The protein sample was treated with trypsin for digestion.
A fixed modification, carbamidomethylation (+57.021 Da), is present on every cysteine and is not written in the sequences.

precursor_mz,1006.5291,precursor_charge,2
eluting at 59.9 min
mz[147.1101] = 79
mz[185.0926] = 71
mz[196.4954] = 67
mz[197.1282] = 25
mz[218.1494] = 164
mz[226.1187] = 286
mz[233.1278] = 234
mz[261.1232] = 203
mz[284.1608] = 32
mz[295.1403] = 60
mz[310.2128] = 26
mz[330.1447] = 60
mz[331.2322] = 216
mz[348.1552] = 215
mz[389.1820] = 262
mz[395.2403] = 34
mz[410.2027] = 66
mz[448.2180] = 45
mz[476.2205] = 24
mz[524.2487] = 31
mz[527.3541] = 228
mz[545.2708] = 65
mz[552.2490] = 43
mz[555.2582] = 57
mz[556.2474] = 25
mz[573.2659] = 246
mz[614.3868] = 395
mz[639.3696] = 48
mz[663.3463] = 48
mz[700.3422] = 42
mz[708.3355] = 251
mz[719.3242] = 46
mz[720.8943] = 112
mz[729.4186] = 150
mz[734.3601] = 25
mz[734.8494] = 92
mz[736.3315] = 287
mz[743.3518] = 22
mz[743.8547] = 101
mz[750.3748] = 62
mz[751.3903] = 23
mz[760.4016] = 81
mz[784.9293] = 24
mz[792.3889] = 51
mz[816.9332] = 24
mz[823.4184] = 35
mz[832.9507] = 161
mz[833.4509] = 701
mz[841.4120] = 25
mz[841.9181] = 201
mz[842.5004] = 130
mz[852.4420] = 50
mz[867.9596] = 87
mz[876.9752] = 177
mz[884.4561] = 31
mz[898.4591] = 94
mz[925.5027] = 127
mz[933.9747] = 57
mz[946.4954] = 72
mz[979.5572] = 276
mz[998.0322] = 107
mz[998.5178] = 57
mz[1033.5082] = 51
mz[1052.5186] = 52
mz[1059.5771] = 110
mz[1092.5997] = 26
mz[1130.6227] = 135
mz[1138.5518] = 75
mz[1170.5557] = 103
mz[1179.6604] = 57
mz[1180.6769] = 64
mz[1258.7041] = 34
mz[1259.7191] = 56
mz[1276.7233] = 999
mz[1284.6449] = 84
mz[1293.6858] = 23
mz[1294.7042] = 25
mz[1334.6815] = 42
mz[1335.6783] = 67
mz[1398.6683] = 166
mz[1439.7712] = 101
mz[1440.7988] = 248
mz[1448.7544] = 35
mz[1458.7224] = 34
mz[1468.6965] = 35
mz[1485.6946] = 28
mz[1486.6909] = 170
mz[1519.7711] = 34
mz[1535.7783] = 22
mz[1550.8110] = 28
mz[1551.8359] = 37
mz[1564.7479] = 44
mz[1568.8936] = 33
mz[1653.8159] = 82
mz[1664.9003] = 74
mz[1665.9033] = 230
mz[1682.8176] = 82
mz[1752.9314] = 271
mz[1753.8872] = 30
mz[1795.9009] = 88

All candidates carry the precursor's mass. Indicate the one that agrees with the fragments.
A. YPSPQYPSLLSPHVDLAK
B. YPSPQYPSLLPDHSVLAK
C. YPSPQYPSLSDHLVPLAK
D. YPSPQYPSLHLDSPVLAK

Answer: D, YPSPQYPSLHLDSPVLAK.

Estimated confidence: confident, 99%
Peak annotations: 147.1101 [y1 +K] | 218.1494 [y2 +A] | 331.2322 [y3 +L] | 527.3541 [y5 +PV] | 614.3868 [y6 +S] | 729.4186 [y7 +D] | 842.5004 [y8 +L] | 979.5572 [y9 +H] | 1179.6604 [y11 +SL] | 1276.7233 [y12 +P] | 1439.7712 [y13 +Y] | 1664.9003 [y15 +PQ] | 832.9507 [y15^2] | 261.1232 [b2 +YP] | 348.1552 [b3 +S] | 573.2659 [b5 +PQ] | 736.3315 [b6 +Y] | 1033.5082 [b9 +PSL] | 1170.5557 [b10 +H] | 1398.6683 [b12 +LD] | 1485.6946 [b13 +S] | 743.3518 [b13^2] | 841.4120 [b15^2 +PV] | 1258.7041 [y12-H2O] | 1550.8110 [y14-NH3] | 867.9596 [y16-NH3^2] | 330.1447 [b3-H2O] | 555.2582 [b5-H2O] | 1564.7479 [b14-H2O] | 233.1278 [a2] | 545.2708 [a5] | 708.3355 [a6] | 185.0926 [internal PS] | 197.1282 [internal PV] | 226.1187 [internal PQ] | 284.1608 [internal SPV] | 310.2128 [internal PVL] | 389.1820 [internal PQY] | 410.2027 [internal PSPQ] | 663.3463 [internal PSLHLD]